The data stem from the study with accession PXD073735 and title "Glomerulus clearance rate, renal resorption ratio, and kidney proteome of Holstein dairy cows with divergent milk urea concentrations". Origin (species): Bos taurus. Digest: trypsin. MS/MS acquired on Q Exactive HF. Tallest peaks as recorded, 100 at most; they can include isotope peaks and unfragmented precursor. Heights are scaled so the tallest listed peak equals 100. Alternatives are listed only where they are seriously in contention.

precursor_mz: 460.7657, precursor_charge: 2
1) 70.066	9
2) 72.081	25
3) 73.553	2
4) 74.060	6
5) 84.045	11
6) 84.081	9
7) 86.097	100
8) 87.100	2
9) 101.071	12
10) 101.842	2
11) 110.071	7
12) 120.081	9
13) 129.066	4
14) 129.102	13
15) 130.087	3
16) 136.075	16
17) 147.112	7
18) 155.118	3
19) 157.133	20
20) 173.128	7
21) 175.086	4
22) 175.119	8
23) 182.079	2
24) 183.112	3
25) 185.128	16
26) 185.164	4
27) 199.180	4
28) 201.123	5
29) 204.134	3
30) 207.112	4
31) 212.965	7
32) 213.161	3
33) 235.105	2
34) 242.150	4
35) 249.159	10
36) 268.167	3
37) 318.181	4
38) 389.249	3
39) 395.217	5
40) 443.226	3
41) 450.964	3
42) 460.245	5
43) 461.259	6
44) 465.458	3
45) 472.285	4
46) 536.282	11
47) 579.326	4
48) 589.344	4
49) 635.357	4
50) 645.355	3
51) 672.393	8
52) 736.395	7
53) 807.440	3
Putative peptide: LATVM[Oxidation]LTR (99%)
PTMs: oxidation on M5
Elemental formula: C39H73N11O12S
Error: +0.8 ppm
Intensity explained: 56%
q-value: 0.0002
Protein: NBAS subunit of NRZ tethering complex (NBAS, A0A3Q1MF39)
Precursor neutral mass: 919.517 Da
Order taken from the database: none
Annotation: 72.08 [Imm-V], 74.06 [Imm-T], 86.10 [Imm-L/I], 87.10 [Imm-L/I isotope], 157.13 [a2], 173.13 [int(TV-CO)], 175.12 [y1], 183.11 [int(TV-H2O)], 185.13 [b2], 201.12 [int(TV)], 268.17 [b3-H2O], 318.18 [y5^2], 389.25 [y3], 395.22 [y7-H2O^2], 472.29 [y4-CH4SO], 536.28 [y4], 635.36 [y5], 645.36 [b6], 736.40 [y6], 807.44 [y7]